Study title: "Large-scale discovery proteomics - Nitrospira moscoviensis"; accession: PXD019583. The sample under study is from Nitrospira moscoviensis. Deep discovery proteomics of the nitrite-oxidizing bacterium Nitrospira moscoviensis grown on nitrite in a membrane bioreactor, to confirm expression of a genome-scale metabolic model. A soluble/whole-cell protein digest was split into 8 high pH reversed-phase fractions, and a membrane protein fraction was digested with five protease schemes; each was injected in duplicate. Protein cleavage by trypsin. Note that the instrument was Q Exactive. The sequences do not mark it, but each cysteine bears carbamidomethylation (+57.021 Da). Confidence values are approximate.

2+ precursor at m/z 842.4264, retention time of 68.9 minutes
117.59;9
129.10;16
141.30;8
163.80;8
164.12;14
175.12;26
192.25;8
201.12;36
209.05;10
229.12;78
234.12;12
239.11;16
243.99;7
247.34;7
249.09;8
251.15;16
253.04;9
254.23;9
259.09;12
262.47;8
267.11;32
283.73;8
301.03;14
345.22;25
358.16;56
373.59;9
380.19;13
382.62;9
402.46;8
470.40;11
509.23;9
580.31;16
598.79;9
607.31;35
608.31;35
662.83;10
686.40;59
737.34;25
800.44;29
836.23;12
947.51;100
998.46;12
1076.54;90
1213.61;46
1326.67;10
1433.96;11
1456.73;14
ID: VEELHEFNPMLGLR, probability 99%
Modifications: none | Molecular formula: C75H118N20O22S | Theoretical neutral mass: 1682.8450 Da | Share of listed intensity explained: 77% | Cleavages seen: 9 of 13 | Protein: Pyruvate, phosphate dikinase (ppdK, A0A0K2GF53) | Protein positions: 678-691
Explained peaks: 175.12 y1, 201.12 a2, 229.12 b2, 239.11 int HE-CO, 251.15 int LH, 259.09 int EE, 267.11 int HE, 345.22 y3, 358.16 b3, 380.19 int ELH, 509.23 int EELH, 580.31 a5, 598.79 y10-NH3++, 607.31 y10++, 608.31 b5, 686.40 y6, 737.34 b6, 800.44 y7, 947.51 y8, 998.46 b8, 1076.54 y9, 1213.61 y10, 1326.67 y11